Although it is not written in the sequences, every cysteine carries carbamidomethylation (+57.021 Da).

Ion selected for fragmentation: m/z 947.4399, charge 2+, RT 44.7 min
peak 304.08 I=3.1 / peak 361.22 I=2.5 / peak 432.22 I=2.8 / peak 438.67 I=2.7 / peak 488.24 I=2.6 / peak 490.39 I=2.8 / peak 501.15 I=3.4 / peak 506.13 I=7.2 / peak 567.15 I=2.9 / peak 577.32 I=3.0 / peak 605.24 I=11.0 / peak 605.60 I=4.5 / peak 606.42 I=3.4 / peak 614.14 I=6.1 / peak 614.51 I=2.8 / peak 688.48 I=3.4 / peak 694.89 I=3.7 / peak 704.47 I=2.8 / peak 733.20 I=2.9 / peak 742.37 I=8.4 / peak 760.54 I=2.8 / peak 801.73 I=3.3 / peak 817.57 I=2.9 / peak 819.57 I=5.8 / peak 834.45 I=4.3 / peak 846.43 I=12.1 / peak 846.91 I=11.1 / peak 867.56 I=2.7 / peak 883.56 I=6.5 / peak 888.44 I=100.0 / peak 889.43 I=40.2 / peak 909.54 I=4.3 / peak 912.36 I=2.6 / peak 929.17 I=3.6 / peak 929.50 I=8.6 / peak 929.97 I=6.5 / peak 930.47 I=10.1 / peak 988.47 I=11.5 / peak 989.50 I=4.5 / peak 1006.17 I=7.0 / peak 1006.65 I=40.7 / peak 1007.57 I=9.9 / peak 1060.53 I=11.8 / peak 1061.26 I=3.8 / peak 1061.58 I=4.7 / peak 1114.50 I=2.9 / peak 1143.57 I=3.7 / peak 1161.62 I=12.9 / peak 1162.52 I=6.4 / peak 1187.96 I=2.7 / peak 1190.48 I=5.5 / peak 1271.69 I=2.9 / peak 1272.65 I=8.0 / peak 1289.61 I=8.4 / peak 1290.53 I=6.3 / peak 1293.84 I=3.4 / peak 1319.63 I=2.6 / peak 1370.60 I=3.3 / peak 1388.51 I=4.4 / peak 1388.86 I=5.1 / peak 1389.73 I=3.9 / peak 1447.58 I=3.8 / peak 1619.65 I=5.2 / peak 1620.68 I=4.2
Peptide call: SDGFVVQTGDPSQEGDKK (very strong, 99%)
Modified residues: none
Chemical formula: C79H124N22O32
Error: -5.3 ppm
Cleavages seen: 9 of 17
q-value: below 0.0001
From protein: peptidylprolyl isomerase (AB1Y20_021047, A0AB34JJ14)
Taxon: Prymnesium parvum
Precursor neutral mass: 1892.865 Da
Annotation:
peak 304.08 I=3.1 (?) / peak 361.22 I=2.5 (?) / peak 432.22 I=2.8 (?) / peak 438.67 I=2.7 (?) / peak 488.24 I=2.6 (b5-18) / peak 490.39 I=2.8 (?) / peak 501.15 I=3.4 (?) / peak 506.13 I=7.2 (b5) / peak 567.15 I=2.9 (?) / peak 577.32 I=3.0 (a6) / peak 605.24 I=11.0 (b6) / peak 605.60 I=4.5 (?) / peak 606.42 I=3.4 (?) / peak 614.14 I=6.1 (?) / peak 614.51 I=2.8 (?) / peak 688.48 I=3.4 (?) / peak 694.89 I=3.7 (y13^2) / peak 704.47 I=2.8 (y6) / peak 733.20 I=2.9 (b7) / peak 742.37 I=8.4 (?) / peak 760.54 I=2.8 (?) / peak 801.73 I=3.3 (?) / peak 817.57 I=2.9 (?) / peak 819.57 I=5.8 (?) / peak 834.45 I=4.3 (b8) / peak 846.43 I=12.1 (y16^2) / peak 846.91 I=11.1 (?) / peak 867.56 I=2.7 (?) / peak 883.56 I=6.5 (?) / peak 888.44 I=100.0 (y8) / peak 889.43 I=40.2 (y8 iso1) / peak 909.54 I=4.3 (?) / peak 912.36 I=2.6 (?) / peak 929.17 I=3.6 (?) / peak 929.50 I=8.6 (?) / peak 929.97 I=6.5 (?) / peak 930.47 I=10.1 (?) / peak 988.47 I=11.5 (b10-18) / peak 989.50 I=4.5 (?) / peak 1006.17 I=7.0 (?) / peak 1006.65 I=40.7 (b10) / peak 1007.57 I=9.9 (b10 iso1) / peak 1060.53 I=11.8 (y10) / peak 1061.26 I=3.8 (?) / peak 1061.58 I=4.7 (?) / peak 1114.50 I=2.9 (?) / peak 1143.57 I=3.7 (y11-18) / peak 1161.62 I=12.9 (y11) / peak 1162.52 I=6.4 (?) / peak 1187.96 I=2.7 (?) / peak 1190.48 I=5.5 (b12) / peak 1271.69 I=2.9 (y12-18) / peak 1272.65 I=8.0 (y12-17) / peak 1289.61 I=8.4 (y12) / peak 1290.53 I=6.3 (?) / peak 1293.84 I=3.4 (?) / peak 1319.63 I=2.6 (?) / peak 1370.60 I=3.3 (y13-18) / peak 1388.51 I=4.4 (?) / peak 1388.86 I=5.1 (?) / peak 1389.73 I=3.9 (?) / peak 1447.58 I=3.8 (b14) / peak 1619.65 I=5.2 (b16) / peak 1620.68 I=4.2 (b16 iso1)

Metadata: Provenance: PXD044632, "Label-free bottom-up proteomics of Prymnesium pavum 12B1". The origin of the sample is Prymnesium parvum. Sample details: strain: 12B1; material: lyophilized cell pellet; extract: tryptic peptides (urea/SDS lysate). Digestion was done with trypsin. The instrument was Orbitrap Fusion, and the fragmentation method was CID. Fragment m/z values are accurate only to about 0.5.